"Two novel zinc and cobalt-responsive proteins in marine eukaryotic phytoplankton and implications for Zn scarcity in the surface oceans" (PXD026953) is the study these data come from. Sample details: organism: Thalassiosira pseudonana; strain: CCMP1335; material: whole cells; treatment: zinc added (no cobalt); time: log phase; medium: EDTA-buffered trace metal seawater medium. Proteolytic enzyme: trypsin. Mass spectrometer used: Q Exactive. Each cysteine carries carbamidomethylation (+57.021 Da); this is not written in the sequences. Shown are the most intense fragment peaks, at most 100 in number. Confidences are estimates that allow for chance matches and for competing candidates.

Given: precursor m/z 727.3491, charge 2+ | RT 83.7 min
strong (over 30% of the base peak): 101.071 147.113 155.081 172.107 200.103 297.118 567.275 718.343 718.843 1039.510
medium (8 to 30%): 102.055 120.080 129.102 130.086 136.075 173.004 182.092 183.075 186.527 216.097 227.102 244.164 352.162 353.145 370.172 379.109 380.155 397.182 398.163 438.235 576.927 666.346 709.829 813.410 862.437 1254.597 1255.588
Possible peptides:
1) QANTPEFVEYQK [0.99]
Mods: none | Calculated mass: 1452.6885 Da | Error: -3.3 ppm | Backbone bonds with an ion: 7 of 11 | Residues the ladder does not order: Q1-A2, N3-T4, P5-E6, Y10-Q11
Labelled peaks: 147.113: y1 +K, 438.235: y3 +YQ, 567.275: y4 +E, 666.346: y5 +V, 813.410: y6 +F, 1039.510: y8 +PE, 1254.597: y10 +NT, 200.103: b2 +QA, 129.102: y1-H2O, 130.086: y1-NH3, 182.092: b2-H2O, 183.075: b2-NH3, 297.118: b3-NH3, 397.182: b4-H2O, 398.163: b4-NH3, 101.071: a1, 172.107: a2, 718.343: prec-H2O++, 718.843: prec-NH3++, 216.097: int NT, 227.102: int PE, 102.055: immonium E, 120.080: immonium F, 136.075: immonium Y